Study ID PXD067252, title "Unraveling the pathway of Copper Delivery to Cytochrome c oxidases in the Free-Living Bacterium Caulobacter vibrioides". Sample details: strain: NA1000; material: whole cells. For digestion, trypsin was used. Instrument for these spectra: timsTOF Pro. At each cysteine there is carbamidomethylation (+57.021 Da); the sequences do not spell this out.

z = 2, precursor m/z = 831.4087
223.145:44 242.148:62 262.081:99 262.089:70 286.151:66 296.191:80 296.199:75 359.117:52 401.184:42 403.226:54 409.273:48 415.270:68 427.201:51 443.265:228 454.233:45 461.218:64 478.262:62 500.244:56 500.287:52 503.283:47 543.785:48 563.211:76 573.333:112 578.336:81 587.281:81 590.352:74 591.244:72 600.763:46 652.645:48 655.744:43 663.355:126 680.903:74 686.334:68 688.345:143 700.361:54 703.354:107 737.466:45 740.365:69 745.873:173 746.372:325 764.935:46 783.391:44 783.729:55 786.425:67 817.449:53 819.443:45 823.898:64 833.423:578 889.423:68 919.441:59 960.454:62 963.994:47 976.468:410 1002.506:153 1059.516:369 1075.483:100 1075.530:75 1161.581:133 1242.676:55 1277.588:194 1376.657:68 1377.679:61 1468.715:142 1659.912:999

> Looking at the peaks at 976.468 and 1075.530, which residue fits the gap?
Observed difference: 99.062. Matching residue: valine (V). Residue mass: 99.068.

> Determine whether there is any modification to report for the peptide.
No, there is none to report.

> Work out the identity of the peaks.
403.23: y3+, 573.33: y5+, 919.44: y7+, 976.47: y8+, 1075.53: y9+, 1277.59: y11+, 1376.66: y12+, 286.15: b2+, 500.24: b4+, 587.28: b5+

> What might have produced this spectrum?
VWVDSVGCWAVVER
Estimated probability: 99%

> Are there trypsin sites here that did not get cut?
The peptide contains none.

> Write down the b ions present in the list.
b2, b4 and b5.

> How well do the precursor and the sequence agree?
The mass error is -0.2 ppm, as the calculated m/z is 831.4089.